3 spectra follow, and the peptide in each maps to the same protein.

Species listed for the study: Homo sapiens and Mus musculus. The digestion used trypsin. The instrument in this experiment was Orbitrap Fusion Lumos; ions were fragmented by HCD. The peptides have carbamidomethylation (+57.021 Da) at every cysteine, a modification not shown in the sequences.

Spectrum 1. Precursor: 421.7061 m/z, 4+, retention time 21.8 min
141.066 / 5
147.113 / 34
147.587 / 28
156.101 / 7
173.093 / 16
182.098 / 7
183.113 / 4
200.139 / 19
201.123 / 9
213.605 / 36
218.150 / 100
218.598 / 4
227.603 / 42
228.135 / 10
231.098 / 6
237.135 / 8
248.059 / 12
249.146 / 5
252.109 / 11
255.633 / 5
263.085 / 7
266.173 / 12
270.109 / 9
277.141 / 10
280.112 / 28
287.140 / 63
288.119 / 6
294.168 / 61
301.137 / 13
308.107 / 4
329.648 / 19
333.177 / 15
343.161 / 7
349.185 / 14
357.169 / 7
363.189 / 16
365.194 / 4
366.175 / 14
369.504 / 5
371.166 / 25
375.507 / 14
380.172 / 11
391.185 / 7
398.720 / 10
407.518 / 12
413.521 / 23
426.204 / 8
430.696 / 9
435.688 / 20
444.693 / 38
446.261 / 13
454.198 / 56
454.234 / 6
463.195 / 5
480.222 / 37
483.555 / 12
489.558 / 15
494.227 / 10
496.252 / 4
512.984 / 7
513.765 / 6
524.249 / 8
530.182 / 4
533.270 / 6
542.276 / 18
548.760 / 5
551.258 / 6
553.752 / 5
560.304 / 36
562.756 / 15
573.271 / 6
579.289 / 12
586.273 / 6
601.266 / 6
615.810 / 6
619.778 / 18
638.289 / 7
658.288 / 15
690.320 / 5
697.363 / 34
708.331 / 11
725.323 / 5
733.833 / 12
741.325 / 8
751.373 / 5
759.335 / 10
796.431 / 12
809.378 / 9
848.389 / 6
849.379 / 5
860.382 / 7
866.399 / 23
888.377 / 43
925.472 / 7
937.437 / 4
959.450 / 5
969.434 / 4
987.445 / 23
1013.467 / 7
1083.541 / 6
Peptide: RHCFGTEVHNLDAK (prob. 99%)
Fragment assignments:
147.113 → y1
147.587 → b2^2
200.139 → y2-H2O
201.123 → y2-NH3
218.150 → y2
218.598 → b3-H2O^2
227.603 → b3^2
228.135 → NL internal
231.098 → TE internal
237.135 → VH internal
252.109 → HN internal
266.173 → a2
270.109 → GTE-H2O internal
277.141 → b2-NH3
280.112 → CF-CO internal
288.119 → GTE internal
294.168 → b2
301.137 → b4^2
308.107 → CF internal
329.648 → b5^2
333.177 → y3
343.161 → NLD internal
349.185 → y6^2
365.194 → HNL internal
366.175 → EVH internal
371.166 → b6-H2O^2
375.507 → b9^3
380.172 → b6^2
398.720 → y7^2
413.521 → b10^3
426.204 → a3
435.688 → b7-H2O^2
444.693 → b7^2
446.261 → y4
454.198 → b3
454.234 → y8-H2O^2
480.222 → EVHN internal
489.558 → b12^3
494.227 → b8^2
513.765 → y9^2
533.270 → y10-H2O^2
542.276 → y10^2
553.752 → b9-H2O^2
560.304 → y5
562.756 → b9^2
573.271 → a4
601.266 → b4
615.810 → y11^2
619.778 → b10^2
658.288 → b5
697.363 → y6
725.323 → b12-NH3^2
733.833 → b12^2
741.325 → b6-H2O
759.335 → b6
796.431 → y7
860.382 → a7
888.377 → b7
925.472 → y8
959.450 → a8
969.434 → b8-H2O
987.445 → b8
1083.541 → y10

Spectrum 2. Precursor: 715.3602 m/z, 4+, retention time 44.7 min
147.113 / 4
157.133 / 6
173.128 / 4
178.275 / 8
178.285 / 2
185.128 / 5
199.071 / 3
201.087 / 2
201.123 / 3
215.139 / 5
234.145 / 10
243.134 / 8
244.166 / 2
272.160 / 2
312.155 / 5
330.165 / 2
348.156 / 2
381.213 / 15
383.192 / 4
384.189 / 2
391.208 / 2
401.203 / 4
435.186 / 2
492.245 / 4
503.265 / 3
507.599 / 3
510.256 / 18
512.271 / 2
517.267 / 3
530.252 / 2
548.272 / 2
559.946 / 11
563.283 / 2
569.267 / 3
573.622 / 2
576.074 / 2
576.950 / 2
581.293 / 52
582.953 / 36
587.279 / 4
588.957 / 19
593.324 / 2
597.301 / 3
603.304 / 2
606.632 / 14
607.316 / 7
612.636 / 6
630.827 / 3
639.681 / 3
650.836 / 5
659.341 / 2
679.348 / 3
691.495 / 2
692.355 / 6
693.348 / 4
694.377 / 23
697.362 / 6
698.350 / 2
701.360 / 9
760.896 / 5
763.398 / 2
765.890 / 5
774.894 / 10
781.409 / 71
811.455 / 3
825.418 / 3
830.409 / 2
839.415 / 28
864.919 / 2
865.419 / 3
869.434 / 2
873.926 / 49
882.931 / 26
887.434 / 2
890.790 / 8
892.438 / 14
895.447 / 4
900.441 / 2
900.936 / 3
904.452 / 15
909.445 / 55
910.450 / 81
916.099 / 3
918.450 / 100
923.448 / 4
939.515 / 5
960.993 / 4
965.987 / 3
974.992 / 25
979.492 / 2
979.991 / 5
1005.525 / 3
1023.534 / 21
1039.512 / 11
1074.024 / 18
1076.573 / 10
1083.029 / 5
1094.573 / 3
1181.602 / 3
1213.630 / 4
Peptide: WVRQQIQHHSTFESALESLAEFSK (prob. 99%)
Fragment assignments:
147.113 → y1
157.133 → AL-CO internal
173.128 → SL-CO internal
185.128 → AL internal
201.087 → AE internal
201.123 → SL internal
215.139 → LE-CO internal
234.145 → y2
243.134 → LE internal
272.160 → SAL internal
312.155 → LES-H2O internal
330.165 → LES internal
348.156 → AEF internal
381.213 → y3
391.208 → y7^2
401.203 → ESAL internal
435.186 → FESA internal
492.245 → y4-H2O
503.265 → y9-H2O^2
510.256 → y4
512.271 → y9^2
559.946 → b13^3
563.283 → y5-H2O
581.293 → y5
588.957 → b14^3
607.316 → b9^2
612.636 → b15^3
650.836 → b10^2
692.355 → b11-H2O^2
693.348 → b17^3
694.377 → y6
701.360 → b11^2
763.398 → y7-H2O
765.890 → b12-H2O^2
774.894 → b12^2
781.409 → y7
811.455 → b6
830.409 → b13-H2O^2
839.415 → b13^2
873.926 → b14-H2O^2
882.931 → b14^2
892.438 → y8-H2O
909.445 → b15-H2O^2
910.450 → y8
918.450 → b15^2
939.515 → b7
965.987 → b16-H2O^2
974.992 → b16^2
1005.525 → y9-H2O
1023.534 → y9
1039.512 → b17^2
1074.024 → b18-H2O^2
1076.573 → b8
1083.029 → b18^2
1094.573 → y10
1181.602 → y11
1213.630 → b9

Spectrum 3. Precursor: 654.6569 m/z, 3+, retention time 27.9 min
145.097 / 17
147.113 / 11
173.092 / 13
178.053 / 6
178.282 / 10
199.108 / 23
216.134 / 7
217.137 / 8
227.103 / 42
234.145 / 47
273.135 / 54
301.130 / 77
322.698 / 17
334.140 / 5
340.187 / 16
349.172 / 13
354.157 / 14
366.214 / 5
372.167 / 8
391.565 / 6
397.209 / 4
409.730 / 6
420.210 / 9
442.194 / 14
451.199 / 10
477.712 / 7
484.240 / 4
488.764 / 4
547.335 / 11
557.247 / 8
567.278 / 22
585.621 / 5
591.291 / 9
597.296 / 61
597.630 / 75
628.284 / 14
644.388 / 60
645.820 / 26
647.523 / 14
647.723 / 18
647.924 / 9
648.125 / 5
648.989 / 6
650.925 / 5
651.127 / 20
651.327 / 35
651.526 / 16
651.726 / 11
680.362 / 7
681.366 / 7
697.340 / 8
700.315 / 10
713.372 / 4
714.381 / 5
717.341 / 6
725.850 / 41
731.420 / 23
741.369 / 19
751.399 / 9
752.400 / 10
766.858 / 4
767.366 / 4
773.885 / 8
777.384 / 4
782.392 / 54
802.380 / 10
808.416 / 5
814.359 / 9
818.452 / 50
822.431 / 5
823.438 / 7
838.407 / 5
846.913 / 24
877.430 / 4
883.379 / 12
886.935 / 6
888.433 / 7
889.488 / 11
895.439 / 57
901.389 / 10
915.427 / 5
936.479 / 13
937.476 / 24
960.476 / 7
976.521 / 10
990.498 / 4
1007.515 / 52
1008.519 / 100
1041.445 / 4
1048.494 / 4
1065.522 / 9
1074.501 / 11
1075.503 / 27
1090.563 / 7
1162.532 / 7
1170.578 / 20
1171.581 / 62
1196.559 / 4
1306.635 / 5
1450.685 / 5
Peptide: ATPELGSSENSASSPPRFK (prob. 99%)
Fragment assignments:
145.097 → a2
147.113 → y1
173.092 → b2
322.698 → y5^2
340.187 → PEL internal
366.214 → y6^2
397.209 → PELG internal
409.730 → y7^2
484.240 → PELGS internal
488.764 → y9^2
547.335 → y4
597.296 → y17^3
597.630 → y17^3+i
644.388 → y5
697.340 → y13^2
717.341 → y14-NH3^2
725.850 → y14^2
731.420 → y6
773.885 → y15-NH3^2
782.392 → y15^2
818.452 → y7
838.407 → y16-NH3^2
846.913 → y16^2
889.488 → y8
895.439 → y17^2
976.521 → y9
1090.563 → y10
1306.635 → y12
1450.685 → y14

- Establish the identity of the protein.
  Fanconi anemia group J protein (BRIP1, Q9BX63, Homo sapiens).

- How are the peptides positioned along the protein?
  RHCFGTEVHNLDAK (173-186), WVRQQIQHHSTFESALESLAEFSK (863-886), ATPELGSSENSASSPPRFK (1019-1037).

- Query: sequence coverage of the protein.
  Coverage: 57 of 1249 residues, 5%.